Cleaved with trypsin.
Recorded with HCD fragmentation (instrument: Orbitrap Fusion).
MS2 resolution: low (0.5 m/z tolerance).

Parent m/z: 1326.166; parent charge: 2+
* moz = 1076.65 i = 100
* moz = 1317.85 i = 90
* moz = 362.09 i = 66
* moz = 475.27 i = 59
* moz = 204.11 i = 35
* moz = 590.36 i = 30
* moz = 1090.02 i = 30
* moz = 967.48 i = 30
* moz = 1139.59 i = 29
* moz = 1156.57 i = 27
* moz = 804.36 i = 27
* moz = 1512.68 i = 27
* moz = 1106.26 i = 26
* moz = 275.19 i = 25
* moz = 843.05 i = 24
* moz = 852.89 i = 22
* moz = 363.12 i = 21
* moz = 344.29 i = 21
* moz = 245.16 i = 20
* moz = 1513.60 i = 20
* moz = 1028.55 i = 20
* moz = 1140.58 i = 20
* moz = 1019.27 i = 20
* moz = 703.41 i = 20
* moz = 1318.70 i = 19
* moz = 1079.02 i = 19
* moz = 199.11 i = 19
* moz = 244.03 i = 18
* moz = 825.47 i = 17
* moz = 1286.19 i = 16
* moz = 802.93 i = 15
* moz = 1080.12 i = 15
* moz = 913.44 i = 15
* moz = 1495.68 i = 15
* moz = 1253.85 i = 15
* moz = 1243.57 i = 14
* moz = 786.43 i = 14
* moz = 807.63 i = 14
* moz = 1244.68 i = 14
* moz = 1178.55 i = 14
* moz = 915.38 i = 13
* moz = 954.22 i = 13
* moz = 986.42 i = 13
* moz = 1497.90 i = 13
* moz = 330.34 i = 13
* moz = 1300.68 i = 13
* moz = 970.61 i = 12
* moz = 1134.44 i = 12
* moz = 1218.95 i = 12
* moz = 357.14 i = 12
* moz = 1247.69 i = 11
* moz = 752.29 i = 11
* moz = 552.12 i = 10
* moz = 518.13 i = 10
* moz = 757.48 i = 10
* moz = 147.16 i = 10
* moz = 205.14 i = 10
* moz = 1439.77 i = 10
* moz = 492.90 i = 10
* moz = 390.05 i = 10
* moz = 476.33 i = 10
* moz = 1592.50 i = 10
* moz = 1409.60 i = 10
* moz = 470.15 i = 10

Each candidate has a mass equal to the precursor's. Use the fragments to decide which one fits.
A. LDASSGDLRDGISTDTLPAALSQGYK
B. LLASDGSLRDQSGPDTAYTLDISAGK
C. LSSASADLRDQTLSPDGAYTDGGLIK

B fits best.

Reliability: near certain
Ions assigned: 1076.65 is y21²⁺ | 362.09 is y4 | 475.27 is y5 | 204.11 is y2 | 590.36 is y6 | 967.48 is y9 | 1139.59 is y11 or b11-NH3 | 1156.57 is b11 | 804.36 is y8 | 1512.68 is b15 | 275.19 is y3 | 843.05 is b17²⁺ | 363.12 is y4 isotope | 1513.60 is b15 isotope | 1028.55 is b10 | 703.41 is y7 | 199.11 is a2 | 913.44 is b9 | 1495.68 is y15 | 1243.57 is b12 | 786.43 is y8-H2O | 1244.68 is b12 isotope | 1300.68 is b13 | 357.14 is a4 | 757.48 is b8 | 147.16 is y1 | 476.33 is y5 isotope